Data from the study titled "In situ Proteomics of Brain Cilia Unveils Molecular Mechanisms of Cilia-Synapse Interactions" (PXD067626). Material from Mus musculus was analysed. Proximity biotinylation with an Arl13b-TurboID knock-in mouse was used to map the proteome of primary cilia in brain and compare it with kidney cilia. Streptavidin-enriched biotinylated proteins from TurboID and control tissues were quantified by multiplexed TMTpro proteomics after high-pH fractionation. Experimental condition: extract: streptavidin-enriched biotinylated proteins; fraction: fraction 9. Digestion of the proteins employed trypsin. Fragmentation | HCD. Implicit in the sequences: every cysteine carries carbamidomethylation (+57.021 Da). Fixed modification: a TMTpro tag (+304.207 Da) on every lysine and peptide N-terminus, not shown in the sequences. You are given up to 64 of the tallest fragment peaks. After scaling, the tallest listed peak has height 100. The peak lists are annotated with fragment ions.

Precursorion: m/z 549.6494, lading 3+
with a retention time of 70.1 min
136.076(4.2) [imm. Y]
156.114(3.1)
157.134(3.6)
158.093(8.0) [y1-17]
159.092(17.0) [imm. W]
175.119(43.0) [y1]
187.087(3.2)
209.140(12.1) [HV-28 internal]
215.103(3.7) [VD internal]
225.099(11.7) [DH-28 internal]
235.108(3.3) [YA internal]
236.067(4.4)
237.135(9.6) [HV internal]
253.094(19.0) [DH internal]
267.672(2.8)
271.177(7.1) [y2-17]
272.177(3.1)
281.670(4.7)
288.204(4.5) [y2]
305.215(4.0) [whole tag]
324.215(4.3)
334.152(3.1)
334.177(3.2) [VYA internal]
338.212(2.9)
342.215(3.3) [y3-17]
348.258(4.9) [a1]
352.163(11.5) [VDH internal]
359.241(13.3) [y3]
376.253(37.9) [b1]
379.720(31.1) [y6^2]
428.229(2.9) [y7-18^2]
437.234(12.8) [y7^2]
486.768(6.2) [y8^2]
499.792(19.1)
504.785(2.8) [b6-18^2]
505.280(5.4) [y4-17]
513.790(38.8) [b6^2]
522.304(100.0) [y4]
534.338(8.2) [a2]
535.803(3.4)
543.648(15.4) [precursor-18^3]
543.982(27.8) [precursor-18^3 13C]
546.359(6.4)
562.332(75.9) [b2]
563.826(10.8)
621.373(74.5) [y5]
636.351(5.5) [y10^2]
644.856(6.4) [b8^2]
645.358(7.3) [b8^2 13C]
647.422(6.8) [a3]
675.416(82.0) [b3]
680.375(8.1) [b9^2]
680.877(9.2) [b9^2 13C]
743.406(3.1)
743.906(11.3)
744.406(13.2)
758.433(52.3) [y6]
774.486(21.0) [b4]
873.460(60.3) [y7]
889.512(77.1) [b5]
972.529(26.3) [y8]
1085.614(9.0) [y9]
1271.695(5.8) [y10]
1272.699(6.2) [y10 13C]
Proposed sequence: AWLVDHVYAIR - secure, 99%
Mods: only the fixed ones; Molecular formula: C72[13C]7H120N18[15N]2O18; Calculated mass: 1645.9265 Da; Matched intensity: 91%; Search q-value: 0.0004; Specificity: one end was not made by the enzyme